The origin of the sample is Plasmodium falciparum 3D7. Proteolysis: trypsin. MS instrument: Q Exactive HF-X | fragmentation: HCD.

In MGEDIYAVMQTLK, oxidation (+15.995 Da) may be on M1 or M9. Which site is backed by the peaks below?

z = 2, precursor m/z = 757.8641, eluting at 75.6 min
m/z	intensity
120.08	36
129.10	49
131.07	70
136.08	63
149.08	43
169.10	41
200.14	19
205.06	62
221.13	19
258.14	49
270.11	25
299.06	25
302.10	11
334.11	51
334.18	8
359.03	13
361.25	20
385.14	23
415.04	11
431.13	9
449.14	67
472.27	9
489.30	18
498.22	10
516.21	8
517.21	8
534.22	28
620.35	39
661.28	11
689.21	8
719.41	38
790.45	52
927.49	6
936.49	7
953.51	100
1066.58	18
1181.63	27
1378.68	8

The modification is located at M1, i.e. M[+15.9949]GEDIYAVMQTLK. M1 accounts for b2 at 205.06, b4 at 449.14 and y8 at 953.51, which M9 cannot do.

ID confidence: confident
Labelled peaks: y3 (361.25) | y4 (489.30) | y5 (620.35) | y6 (719.41) | y7 (790.45) | y8 (953.51) | y10 (1181.63) | b2 (205.06) | b3 (334.11) | b4 (449.14) | y1-H2O (129.10) | y8-NH3 (936.49) | b3-CH4SO (270.11) | b4-CH4SO (385.14) | b4-H2O (431.13) | b5-CH4SO (498.22) | b6-CH4SO (661.28) | int. GED (302.10) | int. YAV (334.18) | immonium Y (136.08)